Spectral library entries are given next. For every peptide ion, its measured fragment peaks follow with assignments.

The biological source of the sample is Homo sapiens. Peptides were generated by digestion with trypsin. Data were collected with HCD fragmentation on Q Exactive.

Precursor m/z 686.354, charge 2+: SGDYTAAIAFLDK
102.0558,"17" | 104.0542,"78" | 110.0723,"16" | 120.0822,"100" = immonium F | 129.1036,"47" = y1-H2O | 130.0878,"15" = y1-NH3 | 136.0772,"65" = immonium Y | 147.1146,"35" = y1 |
159.0943,"30" | 175.1214,"37" | 199.1840,"23" | 201.0735,"20" | 207.1152,"15" | 246.0921,"48" | 260.0907,"48" = b3 | 262.1465,"15" = y2 |
315.1108,"21" | 333.1219,"26" | 435.1734,"21" | 451.2359,"21" | 522.2957,"18" = y4 | 564.3223,"33" | 593.3394,"19" = y5 | 679.3652,"20" |
698.3862,"18" | 706.3995,"16" = y6 | 777.4652,"27" = y7 | 793.3970,"86" | 811.4645,"19" | 813.4459,"17" | 830.4779,"16" = y8-H2O | 848.5034,"38" = y8 |
892.4625,"81" | 893.4782,"26" | 949.5466,"37" = y9 | 1039.5281,"44" | 1040.5059,"16" | 1126.5591,"81" | 1127.5400,"29" | 1240.5920,"15"
ID confidence: very high

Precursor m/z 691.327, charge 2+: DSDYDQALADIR
101.0724,"22" = immonium Q | 102.0560,"19" | 110.0727,"33" | 120.0821,"40" | 129.1037,"67" | 130.0881,"18" | 136.0775,"92" = immonium Y | 147.1150,"43" |
173.1299,"19" | 175.1214,"28" = y1 | 201.1261,"24" | 227.1061,"22" | 233.1328,"19" | 248.1632,"24" | 259.0974,"17" | 288.2083,"41" = y2 |
289.1625,"19" | 294.1867,"26" | 300.0880,"16" = b3-H2O | 318.0927,"18" = b3 | 356.1516,"23" | 405.2194,"22" | 455.2165,"16" | 521.3221,"19" |
587.3496,"17" = y5 | 610.3266,"55" | 658.3891,"19" = y6 | 667.8851,"17" | 673.3617,"16" | 741.4011,"100" | 748.4217,"17" | 765.4272,"36" |
786.4564,"23" = y7 | 840.4762,"19" | 856.3785,"18" | 864.4929,"20" | 901.4746,"26" = y8 | 993.5375,"32" | 1109.5132,"16" | 1122.5886,"39"
ID confidence: very high